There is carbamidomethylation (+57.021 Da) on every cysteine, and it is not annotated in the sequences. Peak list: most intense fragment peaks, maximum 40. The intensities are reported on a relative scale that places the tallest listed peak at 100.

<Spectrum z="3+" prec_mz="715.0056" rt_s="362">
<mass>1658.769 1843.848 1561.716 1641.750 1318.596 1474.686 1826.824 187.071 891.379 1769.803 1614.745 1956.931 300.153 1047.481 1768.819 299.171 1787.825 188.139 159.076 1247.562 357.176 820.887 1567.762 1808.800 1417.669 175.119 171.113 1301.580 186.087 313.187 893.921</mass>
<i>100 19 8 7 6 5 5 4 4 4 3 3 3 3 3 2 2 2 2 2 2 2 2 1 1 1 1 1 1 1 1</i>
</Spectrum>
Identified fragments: 175.119 [y1], 891.379 [y7], 1047.481 [y8], 1247.562 [y10], 1318.596 [y11], 1417.669 [y12], 1474.686 [y13], 1561.716 [y14], 1658.769 [y15], 893.921 [y16^2], 1843.848 [y17], 1956.931 [y18], 187.071 [b2], 300.153 [b3], 357.176 [b4], 1301.580 [y11-17], 1641.750 [y15-17], 820.887 [y15-18^2], 1768.819 [y16-18], 1769.803 [y16-17], 1826.824 [y17-17], 159.076 [a2], 171.113 [internal LG], 186.087 [internal GQ], 299.171 [internal LGQ]
Peptide: GELGQPSGVAAERPCPTTCR (0.99)
Formula: C86H143N29O31S2
Calculated monoisotopic mass: 2141.9946 Da
Precursor error: +0.2 ppm
Share of listed intensity explained: 94%
Precursor neutral mass: 2141.995 Da
Residues whose order the peaks leave open: G1-E2, A11-E12, P14-C19

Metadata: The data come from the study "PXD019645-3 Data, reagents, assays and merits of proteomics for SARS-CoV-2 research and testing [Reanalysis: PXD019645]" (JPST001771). The protease used was trypsin. Spectrometer: Orbitrap Fusion Lumos.